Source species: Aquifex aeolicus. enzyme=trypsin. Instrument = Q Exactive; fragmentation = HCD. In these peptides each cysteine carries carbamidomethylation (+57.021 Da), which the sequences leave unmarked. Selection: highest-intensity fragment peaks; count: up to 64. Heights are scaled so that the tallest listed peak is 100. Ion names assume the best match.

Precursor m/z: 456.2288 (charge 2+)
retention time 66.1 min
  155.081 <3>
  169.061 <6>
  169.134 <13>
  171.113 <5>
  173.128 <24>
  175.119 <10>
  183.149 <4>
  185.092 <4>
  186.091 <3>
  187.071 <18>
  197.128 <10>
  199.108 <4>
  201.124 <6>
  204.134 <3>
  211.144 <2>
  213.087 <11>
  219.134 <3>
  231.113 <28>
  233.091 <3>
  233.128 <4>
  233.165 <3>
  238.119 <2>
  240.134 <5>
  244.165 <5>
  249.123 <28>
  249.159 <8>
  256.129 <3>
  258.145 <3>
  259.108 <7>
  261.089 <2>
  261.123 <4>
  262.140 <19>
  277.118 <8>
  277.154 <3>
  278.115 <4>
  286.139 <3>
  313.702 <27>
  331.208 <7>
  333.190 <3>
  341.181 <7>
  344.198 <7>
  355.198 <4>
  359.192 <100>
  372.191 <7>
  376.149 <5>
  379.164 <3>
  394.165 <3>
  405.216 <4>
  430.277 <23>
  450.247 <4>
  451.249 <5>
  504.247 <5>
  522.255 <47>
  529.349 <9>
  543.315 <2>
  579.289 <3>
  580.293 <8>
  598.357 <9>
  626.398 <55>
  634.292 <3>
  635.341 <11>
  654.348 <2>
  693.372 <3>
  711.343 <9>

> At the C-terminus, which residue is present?
Lysine [K].

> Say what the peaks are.
262.140	y2 +DK
359.192	y3 +P
522.255	y4 +Y
635.341	y5 +I
277.118	b2 +EF
341.181	y3-H2O
504.247	y4-H2O
259.108	b2-H2O
372.191	b3-H2O
249.123	a2
376.149	int YPD

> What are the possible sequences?
EFIYPDK
Conf.: 0.95